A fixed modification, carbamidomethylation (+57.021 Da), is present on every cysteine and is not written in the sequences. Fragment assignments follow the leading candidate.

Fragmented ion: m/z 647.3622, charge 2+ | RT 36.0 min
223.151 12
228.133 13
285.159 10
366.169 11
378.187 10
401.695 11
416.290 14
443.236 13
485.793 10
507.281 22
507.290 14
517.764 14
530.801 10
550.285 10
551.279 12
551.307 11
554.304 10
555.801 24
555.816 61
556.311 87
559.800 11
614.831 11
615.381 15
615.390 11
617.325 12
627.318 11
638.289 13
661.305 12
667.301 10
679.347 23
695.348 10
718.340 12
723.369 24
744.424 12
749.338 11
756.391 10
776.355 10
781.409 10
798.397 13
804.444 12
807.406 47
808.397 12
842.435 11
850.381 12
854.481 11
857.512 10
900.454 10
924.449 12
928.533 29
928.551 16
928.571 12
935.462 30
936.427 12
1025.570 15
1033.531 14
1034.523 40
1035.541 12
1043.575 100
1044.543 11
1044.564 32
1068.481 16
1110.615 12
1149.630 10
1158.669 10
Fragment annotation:
a2	223.15
AGV internal	228.13
y4	416.29
b10^2+	517.76
y6	615.38
b6	679.35
y7	744.42
b7	807.41
y8	857.51
y9	928.55
b9	935.46
y10-H2O	1025.57
b10	1034.52
y10	1043.58
Peptide: HLDALEQAGVIK
Posterior probability: 99%
Other possibilities: none found
Calculated monoisotopic mass: 1292.7089 Da
Precursor error: +0.8 ppm
Protein: Uncharacterized protein (NEF87_004531, A0ABY6HY18)
Location: 86-97
Observed mass: 1292.710 Da

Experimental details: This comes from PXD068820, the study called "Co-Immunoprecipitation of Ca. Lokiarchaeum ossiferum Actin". The sample derives from Candidatus Lokiarchaeum ossiferum. The sample: material: formaldehyde-crosslinked cell lysate; treatment: IgG beads (control); extract: immunoprecipitation, on-bead digest. The proteins had been digested by trypsin. The peptides were measured on timsTOF HT.